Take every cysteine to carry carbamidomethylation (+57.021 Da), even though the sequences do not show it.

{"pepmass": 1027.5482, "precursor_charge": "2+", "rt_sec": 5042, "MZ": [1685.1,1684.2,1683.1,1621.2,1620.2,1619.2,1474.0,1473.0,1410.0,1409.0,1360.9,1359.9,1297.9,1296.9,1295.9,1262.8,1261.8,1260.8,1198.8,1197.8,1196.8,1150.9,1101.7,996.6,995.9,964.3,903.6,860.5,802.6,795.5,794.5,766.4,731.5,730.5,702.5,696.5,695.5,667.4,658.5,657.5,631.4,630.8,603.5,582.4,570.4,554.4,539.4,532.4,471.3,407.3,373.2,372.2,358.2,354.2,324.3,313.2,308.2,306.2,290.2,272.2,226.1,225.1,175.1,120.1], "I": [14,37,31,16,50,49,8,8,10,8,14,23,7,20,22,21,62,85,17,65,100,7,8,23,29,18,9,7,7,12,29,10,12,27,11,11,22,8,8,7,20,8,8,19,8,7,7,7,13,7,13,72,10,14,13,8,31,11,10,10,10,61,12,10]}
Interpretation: SHM[+15.9949]PLLVPM[+15.9949]LTGNVLFPR (confidence 0.99)
Modified residues: oxidation on M3 and oxidation on M9
Chemical formula: C93H152N24O24S2
Calculated mass: 2053.0853 Da
Error: -1.7 ppm
Intensity explained: 48%
From protein: Peptidase M16, alpha subunit, putative (TGME49_202680, S8GED8)
Location: 221-238
Precursor neutral mass: 2053.082 Da
Residues whose order the peaks leave open: S1-H2, P4-L5, P8-L10, G12-N13, L15-F16
Peak identities:
175.1	y1
272.2	y2
532.4	y4
631.4	y5
802.6	y7
903.6	y8
1260.8	y11
630.8	y11(2+)
1359.9	y12
1473.0	y13
1683.1	y15
225.1	b2
372.2	b3
582.4	b5
695.5	b6
794.5	b7
354.2	b3-H2O
554.4	a5
667.4	a6
766.4	a7
120.1	F immonium
373.2	b3 iso1
696.5	b6 iso1
795.5	b7 iso1
1261.8	y11 iso1
1360.9	y12 iso1
1474.0	y13 iso1
1684.2	y15 iso1

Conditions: Organism(s): Toxoplasma gondii. Protease: trypsin. Mass spectrometer: Orbitrap Eclipse. Fragment tolerance: 0.5 m/z.